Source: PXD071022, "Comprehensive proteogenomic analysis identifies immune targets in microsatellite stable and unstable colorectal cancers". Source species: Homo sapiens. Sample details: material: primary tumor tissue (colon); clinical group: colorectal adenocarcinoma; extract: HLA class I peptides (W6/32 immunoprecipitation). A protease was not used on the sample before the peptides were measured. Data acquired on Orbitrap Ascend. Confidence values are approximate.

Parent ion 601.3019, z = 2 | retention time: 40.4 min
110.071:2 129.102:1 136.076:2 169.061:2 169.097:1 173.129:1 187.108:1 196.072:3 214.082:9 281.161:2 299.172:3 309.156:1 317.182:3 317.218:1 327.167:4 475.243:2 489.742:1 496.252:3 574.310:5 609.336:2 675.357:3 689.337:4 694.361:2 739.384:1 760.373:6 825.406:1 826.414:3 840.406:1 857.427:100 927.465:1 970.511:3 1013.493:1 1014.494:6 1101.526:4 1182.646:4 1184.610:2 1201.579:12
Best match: GSSLPADVHRY
Match probability: 99%
PTMs: none | Elemental formula: C52H80N16O17 | Calculated mass: 1200.5887 Da | Precursor mass error: +0.4 ppm | Share of listed intensity explained: 68% | Backbone bonds with an ion: 6 of 10 | Taxon: Homo sapiens
Assigned peaks: 475.24 -> y3, 574.31 -> y4, 689.34 -> y5, 760.37 -> y6, 857.43 -> y7, 970.51 -> y8, 840.41 -> y7-NH3, 214.08 -> b3-H2O, 327.17 -> b4-H2O, 169.10 -> internal PA, 110.07 -> imm. H, 136.08 -> imm. Y
Probably mixed in: VSSTSEIGTRY, 2+, precursor 600.30. Ions: 187.11 -> b2, 496.25 -> y4, 609.34 -> y5, 825.41 -> y7, 1013.49 -> y9